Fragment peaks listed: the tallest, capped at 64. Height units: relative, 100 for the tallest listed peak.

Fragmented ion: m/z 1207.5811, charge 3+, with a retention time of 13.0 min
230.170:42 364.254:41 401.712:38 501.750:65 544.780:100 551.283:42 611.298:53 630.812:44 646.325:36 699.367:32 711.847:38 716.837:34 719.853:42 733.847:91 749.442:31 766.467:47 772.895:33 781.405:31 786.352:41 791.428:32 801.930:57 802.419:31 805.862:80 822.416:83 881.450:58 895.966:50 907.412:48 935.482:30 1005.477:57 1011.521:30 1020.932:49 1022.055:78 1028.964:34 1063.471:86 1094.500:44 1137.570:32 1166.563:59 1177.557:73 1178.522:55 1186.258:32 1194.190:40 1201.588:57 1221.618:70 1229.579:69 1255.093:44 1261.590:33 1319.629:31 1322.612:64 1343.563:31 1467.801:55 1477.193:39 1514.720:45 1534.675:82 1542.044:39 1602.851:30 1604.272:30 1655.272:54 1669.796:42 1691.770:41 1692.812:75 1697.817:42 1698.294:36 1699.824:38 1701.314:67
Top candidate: [+304.2071]-SHC[+57.0215]IAEVENDEM[+15.9949]PADLPSLAADFVESK[+304.2071] with a sodium ion in place of a proton (+21.982 Da); the site is not settled - 30%
Observed mass: 3619.721 Da
What each peak is:
a1: 364.254
b4++: 401.712
b6++: 501.750
b7++: 551.283
y4-NH3: 749.442
y4: 766.467
b11-NH3++: 786.352
b4: 802.419
y6-NH3: 1011.521
b15++: 1020.932
precursor-H2O+++: 1201.588
b20++: 1261.590
y11: 1467.801

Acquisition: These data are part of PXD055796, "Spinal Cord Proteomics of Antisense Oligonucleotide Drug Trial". The sample under study is from Homo sapiens. Post-mortem spinal cord tissue from C9orf72 ALS patients treated with the antisense oligonucleotide BIIB078, untreated C9orf72 ALS cases and controls was profiled by global proteomics to assess target engagement and proteome changes. Samples were TMT-multiplexed in two batches, each fractionated offline by high-pH reversed-phase chromatography. Sample details: run type: fraction series; material: spinal cord tissue; extract: high-pH reversed-phase peptide fraction; fraction: 54. Enzyme used for proteolysis: trypsin. Spectra from Orbitrap Astral, fragmentation method HCD.